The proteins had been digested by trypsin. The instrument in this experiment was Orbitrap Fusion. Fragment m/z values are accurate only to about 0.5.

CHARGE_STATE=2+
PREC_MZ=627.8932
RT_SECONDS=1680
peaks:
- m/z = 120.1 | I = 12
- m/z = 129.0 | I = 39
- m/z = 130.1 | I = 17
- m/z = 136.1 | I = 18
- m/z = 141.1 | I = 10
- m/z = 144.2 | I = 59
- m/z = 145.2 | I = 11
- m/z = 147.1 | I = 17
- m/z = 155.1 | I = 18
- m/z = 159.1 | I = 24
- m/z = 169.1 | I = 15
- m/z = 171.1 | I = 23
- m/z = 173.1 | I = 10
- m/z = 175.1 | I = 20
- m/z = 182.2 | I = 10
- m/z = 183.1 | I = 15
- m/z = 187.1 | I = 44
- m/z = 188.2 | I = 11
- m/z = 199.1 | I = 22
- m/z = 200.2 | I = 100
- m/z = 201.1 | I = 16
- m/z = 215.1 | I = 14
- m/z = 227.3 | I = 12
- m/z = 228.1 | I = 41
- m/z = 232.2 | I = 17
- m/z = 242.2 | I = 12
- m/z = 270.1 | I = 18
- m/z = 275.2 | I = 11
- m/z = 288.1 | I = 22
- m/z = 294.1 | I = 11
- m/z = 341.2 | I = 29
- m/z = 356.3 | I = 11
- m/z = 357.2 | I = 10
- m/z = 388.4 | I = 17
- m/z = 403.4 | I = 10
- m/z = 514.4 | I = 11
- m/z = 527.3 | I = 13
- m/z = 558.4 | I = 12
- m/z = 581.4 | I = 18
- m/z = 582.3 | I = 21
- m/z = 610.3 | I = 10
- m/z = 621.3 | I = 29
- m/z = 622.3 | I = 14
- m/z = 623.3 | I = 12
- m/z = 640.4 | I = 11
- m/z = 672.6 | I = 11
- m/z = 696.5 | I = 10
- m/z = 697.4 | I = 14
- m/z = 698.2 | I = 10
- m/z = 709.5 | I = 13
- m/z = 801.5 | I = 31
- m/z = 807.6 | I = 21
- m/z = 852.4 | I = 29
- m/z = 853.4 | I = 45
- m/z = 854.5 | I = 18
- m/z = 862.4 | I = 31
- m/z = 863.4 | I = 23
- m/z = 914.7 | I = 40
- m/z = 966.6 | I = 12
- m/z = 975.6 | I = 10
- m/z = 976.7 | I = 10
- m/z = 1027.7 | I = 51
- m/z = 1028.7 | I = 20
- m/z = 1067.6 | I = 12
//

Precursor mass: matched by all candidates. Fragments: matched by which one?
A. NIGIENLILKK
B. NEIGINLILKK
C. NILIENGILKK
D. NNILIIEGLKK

Answer: C

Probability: 99%
Peaks accounted for:
200.2 a(2)
1027.7 y(9)
228.1 b(2)
914.7 y(8)
129.0 y(1)-H2O
801.5 y(7)
341.2 b(3)
1028.7 y(9)+i
147.1 y(1)
388.4 y(3)
697.4 b(6)
558.4 y(5)
672.6 y(6)
275.2 y(2)
514.4 y(9)(2+)